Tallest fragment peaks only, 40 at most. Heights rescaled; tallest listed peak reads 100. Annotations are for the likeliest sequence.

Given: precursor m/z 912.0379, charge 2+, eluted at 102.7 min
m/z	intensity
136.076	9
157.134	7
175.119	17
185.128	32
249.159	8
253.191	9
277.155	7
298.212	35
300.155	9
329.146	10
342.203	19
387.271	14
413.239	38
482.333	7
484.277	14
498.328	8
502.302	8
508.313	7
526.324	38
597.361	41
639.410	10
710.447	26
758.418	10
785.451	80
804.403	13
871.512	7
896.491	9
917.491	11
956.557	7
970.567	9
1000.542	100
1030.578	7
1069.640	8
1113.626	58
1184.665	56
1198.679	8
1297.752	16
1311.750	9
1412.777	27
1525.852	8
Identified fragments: 175.12: y1, 387.27: y3, 502.30: y4, 785.45: y7, 1000.54: y9, 1113.63: y10, 1184.67: y11, 1297.75: y12, 1412.78: y13, 1525.85: y14, 185.13: b2, 298.21: b3, 526.32: b5, 639.41: b6, 710.45: b7, 896.49: y8-17, 508.31: b5-18, 157.13: a2, 498.33: a5, 300.16: internal-DLA, 342.20: internal-LLD, 413.24: internal-ALLD
Candidates:
- IALLDLAISQPSVDVLR, firm, 99%
Mods: none; Molecular formula: C82H143N21O25; Precursor mass error: +2.7 ppm; Intensity explained: 76%; Bond coverage: 11 of 16; Protein: Mannose-binding protein / fructose-binding protein / ribose-binding protein (Pden_0505, A1AZC3); Protein positions: 156-172; Species: Paracoccus denitrificans; Observed mass: 1822.061 Da; Stretches of unproven order: I1-A2, S9-Q10, P11-V13, V15-L16

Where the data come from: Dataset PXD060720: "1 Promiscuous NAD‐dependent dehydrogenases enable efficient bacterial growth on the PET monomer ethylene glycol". The sample was taken from Paracoccus denitrificans SD1. Digest: trypsin. Mass spectrometer: Orbitrap Exploris 480. Fragmentation method: HCD.